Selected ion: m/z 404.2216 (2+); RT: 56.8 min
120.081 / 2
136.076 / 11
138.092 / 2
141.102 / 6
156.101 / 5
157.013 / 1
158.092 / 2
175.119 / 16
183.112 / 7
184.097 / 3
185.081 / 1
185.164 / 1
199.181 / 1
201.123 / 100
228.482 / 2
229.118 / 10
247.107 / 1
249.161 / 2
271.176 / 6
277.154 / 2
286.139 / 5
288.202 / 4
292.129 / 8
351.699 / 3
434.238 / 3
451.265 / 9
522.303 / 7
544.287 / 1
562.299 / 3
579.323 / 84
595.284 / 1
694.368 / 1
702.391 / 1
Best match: DLGAYLR [0.99]
Chemical formula: C36H58N10O11; Calculated mass: 806.4287 Da; Mass error: -0.0 ppm; Intensity explained: 87%; Source protein: Ubiquinol-cytochrome c reductase complex assembly factor 2 (UQCC2, Q9BRT2); Location: 26-32; Species: Homo sapiens; Precursor neutral mass: 806.429 Da; Stretches of unproven order: D1-L2
Fragment annotation: Imm-Y at 136.076, y1-NH3 at 158.092, y1 at 175.119, a2 at 201.123, b2 at 229.118, internal YL-CO at 249.161, y2-NH3 at 271.176, internal YL at 277.154, b3 at 286.139, y2 at 288.202, internal GAY at 292.129, y3-NH3 at 434.238, y3 at 451.265, y4 at 522.303, y5-NH3 at 562.299, y5 at 579.323

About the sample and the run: Organism: Homo sapiens. Sample conditions: strain: HEK-293T; material: nuclear extract; extract: mNeonGreen-Trap immunoprecipitation. The enzyme used for digestion was trypsin. MS/MS on Orbitrap Exploris 480, fragmentation by HCD.